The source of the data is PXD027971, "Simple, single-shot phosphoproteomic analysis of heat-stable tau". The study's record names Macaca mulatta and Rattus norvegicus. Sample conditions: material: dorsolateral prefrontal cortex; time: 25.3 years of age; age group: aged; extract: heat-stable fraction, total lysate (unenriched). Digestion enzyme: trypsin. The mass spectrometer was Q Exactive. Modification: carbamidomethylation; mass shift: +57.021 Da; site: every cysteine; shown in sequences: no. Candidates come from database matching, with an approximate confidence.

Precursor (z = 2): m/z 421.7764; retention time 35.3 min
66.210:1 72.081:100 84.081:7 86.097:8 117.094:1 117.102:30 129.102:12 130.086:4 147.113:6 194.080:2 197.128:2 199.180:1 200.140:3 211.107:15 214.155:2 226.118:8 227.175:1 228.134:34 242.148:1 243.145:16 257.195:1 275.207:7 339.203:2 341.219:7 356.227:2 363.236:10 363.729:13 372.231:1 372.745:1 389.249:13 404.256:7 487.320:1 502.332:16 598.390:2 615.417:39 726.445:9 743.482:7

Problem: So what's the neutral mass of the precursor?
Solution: Result 841.538 Da; calc: (m/z − 1.00728) × 2.

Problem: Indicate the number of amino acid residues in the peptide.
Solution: Residues: 7.

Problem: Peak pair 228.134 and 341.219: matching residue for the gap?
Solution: A difference of 113.085 is observed; it matches leucine or isoleucine (L/I), residue mass 113.084.

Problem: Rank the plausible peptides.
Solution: VQIINKK
Estimated probability: 0.99

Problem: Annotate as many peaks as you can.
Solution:
72.081: imm(V)
84.081: imm(K-NH3)
86.097: imm(L/I)
129.102: y1-H2O+
130.086: y1-NH3+
147.113: y1+
199.180: int(II-CO)
200.140: a2+
211.107: b2-NH3+
214.155: int(QI-CO)
227.175: int(II)
228.134: b2+
242.148: int(QI)
243.145: int(NK)
257.195: y2-H2O+
275.207: y2+
341.219: b3+
356.227: int(INK)
363.729: y6-NH3++
389.249: y3+
502.332: y4+
598.390: y5-NH3+
615.417: y5+
726.445: y6-NH3+
743.482: y6+

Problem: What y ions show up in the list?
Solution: y1, y2, y3, y4, y5 and y6.

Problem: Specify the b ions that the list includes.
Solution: b2 and b3.

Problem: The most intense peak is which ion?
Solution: m/z 72.081 is identified as imm(V), representing the immonium ion of valine.